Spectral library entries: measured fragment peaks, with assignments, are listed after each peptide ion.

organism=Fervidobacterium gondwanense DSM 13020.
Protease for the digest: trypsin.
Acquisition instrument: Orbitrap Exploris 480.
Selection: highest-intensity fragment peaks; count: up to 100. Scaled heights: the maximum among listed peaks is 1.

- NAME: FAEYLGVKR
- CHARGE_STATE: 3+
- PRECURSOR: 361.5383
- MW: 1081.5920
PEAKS
> 120.0808:1.00 "imm(F)"
> 129.1023:0.10
> 130.0858:0.07
> 136.0758:0.23 "imm(Y)"
> 147.1130:0.11
> 150.9876:0.09
> 159.1127:0.47
> 173.0924:0.10 "int. AE-CO"
> 175.1195:0.09 "y1"
> 185.0818:0.07
> 191.1177:0.09 "a2"
> 201.0865:0.06 "int. AE"
> 208.9547:0.11
> 210.0264:0.38
> 226.5306:0.11
> 226.5606:0.59
> 249.1587:0.06
> 265.1190:0.07
> 277.1167:0.07
> 286.6972:0.05 "y5^2+"
> 343.0162:0.17
> 344.0133:0.07
> 423.7451:0.12 "y7-H2O^2+"
> 459.3057:0.28 "y4"
> 518.2956:0.10
> 536.3083:0.17
> 572.3899:0.22 "y5"
> 573.3808:0.06
> 735.4542:0.14 "y6"
> 736.4451:0.06
> 1048.6989:0.06
END
Certainty: 0.98